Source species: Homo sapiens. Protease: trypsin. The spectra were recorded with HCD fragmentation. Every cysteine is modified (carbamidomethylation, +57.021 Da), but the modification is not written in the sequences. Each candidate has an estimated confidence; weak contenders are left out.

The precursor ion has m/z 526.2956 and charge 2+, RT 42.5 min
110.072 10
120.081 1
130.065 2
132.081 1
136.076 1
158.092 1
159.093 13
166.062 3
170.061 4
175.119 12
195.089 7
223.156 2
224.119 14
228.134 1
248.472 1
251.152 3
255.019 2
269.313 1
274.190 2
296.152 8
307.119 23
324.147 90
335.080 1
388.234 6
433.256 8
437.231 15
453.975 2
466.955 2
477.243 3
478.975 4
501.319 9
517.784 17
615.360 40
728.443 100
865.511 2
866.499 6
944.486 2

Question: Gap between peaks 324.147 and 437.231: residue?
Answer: Between the peaks lies a gap of 113.084, matching leucine or isoleucine (L/I), for which the residue mass is 113.084.

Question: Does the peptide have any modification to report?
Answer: No, there is none to report.

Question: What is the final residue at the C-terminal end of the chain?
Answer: R (arginine).

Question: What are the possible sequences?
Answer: WHLNLNVR (confidence 99%)

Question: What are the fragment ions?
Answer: 110.07 (imm(H)) | 158.09 (y1-NH3) | 159.09 (imm(W)) | 175.12 (y1) | 223.16 (internal-HL-CO) | 228.13 (internal-LN) | 251.15 (internal-HL) | 274.19 (y2) | 296.15 (a2) | 324.15 (b2) | 388.23 (y3) | 433.26 (y7^2) | 437.23 (b3) | 501.32 (y4) | 517.78 (precursor-NH3^2) | 615.36 (y5) | 728.44 (y6) | 865.51 (y7)